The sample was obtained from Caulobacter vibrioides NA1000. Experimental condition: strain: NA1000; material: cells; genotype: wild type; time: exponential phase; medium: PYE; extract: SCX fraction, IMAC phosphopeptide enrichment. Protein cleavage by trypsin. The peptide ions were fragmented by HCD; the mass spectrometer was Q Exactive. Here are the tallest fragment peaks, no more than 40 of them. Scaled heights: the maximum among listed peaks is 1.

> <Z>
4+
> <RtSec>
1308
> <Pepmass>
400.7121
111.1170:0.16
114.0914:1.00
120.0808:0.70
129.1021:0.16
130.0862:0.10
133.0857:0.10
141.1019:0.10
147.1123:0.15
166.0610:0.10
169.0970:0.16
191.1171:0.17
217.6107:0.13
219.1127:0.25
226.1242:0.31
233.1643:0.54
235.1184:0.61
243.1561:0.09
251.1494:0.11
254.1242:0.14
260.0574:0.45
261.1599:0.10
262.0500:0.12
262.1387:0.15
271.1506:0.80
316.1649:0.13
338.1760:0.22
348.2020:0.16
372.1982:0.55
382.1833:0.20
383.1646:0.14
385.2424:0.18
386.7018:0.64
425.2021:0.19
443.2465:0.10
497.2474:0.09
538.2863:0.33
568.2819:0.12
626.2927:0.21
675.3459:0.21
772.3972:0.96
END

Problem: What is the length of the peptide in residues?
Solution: Residue count: 13.

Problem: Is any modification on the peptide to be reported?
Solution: No reportable modification.

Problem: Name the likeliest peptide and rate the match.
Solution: {"RNEPAFLPHIYDK": "99%"}

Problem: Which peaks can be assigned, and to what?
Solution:
y1 147.1123
y2 262.1387
y3 425.2021
y4 538.2863
y5 675.3459
y5++ 338.1760
y6 772.3972
y6++ 386.7018
y7++ 443.2465
b2 271.1506
b4 497.2474
b5 568.2819
y1-H2O 129.1021
y1-NH3 130.0862
b2-NH3 254.1242
b3-H2O 382.1833
b3-NH3 383.1646
a2 243.1561
a3 372.1982
internal PA-CO 141.1019
internal PA 169.0970
internal AF-CO 191.1171
internal AF 219.1127
internal FL-CO 233.1643
internal PH 235.1184
internal HI 251.1494
internal FL 261.1599
internal PAF 316.1649
internal LPH 348.2020
internal PHIYD 626.2927
immonium F 120.0808

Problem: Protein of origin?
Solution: Mg-dependent Dnase TatD (CCNA_01898, A0A0H3C8G2), residues 220 to 232.

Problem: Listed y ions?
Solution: y1, y2, y3, y4, y5, y6 and y7.